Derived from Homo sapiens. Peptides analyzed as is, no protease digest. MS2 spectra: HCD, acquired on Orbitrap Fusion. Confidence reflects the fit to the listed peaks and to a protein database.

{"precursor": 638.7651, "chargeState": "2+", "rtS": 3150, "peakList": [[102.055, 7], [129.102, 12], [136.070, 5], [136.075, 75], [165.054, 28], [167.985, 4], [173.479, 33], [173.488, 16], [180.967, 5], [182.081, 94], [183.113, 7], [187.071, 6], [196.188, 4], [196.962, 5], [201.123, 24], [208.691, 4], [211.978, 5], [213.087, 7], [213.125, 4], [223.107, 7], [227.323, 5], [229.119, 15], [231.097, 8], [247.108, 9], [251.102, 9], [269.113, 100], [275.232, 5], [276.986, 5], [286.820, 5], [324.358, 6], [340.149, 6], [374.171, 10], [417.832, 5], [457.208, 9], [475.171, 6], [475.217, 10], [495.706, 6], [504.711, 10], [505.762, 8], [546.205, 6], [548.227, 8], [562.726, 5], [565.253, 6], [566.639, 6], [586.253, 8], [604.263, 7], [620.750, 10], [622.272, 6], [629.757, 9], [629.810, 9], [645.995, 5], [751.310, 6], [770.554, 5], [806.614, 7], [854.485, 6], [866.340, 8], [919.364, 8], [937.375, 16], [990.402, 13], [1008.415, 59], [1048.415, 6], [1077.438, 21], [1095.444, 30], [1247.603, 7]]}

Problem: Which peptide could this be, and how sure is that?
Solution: EVYTEEDAASY
Confidence in the match: 0.99

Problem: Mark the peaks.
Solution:
102.055 → a1
136.075 → imm Y
182.081 → y1
187.071 → internal-DA
201.123 → a2
213.087 → internal-TE-H2O
229.119 → b2
231.097 → internal-TE
251.102 → y2-H2O
269.113 → y2
340.149 → y3
374.171 → b3-H2O
475.217 → b4-H2O
604.263 → b5-H2O
622.272 → b5
629.757 → p-H2O(2+)
751.310 → b6
866.340 → b7
919.364 → b8-H2O
937.375 → b8
990.402 → b9-H2O
1008.415 → b9
1048.415 → y9
1077.438 → b10-H2O
1095.444 → b10

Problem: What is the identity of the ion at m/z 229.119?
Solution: The m/z 229.119 peak is b2, meaning the first 2 residues (EV), charge 1+.

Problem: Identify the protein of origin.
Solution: cAMP-dependent protein kinase type I-alpha regulatory subunit (PRKAR1A, P10644), residues 103 to 113.

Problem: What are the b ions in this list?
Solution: b2, b5, b6, b7, b8, b9 and b10.

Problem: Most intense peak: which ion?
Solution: The m/z 269.113 peak is y2, meaning the last 2 residues (SY), charge 1+.